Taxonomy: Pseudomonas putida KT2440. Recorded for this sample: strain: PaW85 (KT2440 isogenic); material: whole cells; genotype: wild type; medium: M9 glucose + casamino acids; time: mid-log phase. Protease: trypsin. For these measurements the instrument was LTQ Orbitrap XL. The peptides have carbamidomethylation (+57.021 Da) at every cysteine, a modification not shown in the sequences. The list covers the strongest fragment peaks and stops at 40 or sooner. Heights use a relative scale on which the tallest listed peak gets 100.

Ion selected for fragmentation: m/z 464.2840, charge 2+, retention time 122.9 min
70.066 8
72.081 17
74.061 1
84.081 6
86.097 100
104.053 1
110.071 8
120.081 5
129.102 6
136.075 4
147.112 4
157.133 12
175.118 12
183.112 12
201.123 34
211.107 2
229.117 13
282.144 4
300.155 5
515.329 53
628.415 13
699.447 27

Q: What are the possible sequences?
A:
* EVAIGALVR 95%

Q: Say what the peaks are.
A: imm. V 72.081, imm. L/I 86.097, y1 175.118, a2 201.123, b2-H2O 211.107, b2 229.117, b3-H2O 282.144, b3 300.155, y5 515.329, y6 628.415, y7 699.447

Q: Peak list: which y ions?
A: y1, y5, y6 and y7.

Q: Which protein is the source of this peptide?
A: P-type Zn(2+) transporter (cadA-III, Q88CP1), residues 265 to 273.

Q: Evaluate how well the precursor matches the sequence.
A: Using the theoretical m/z of 464.2847, one obtains an error of -1.6 ppm.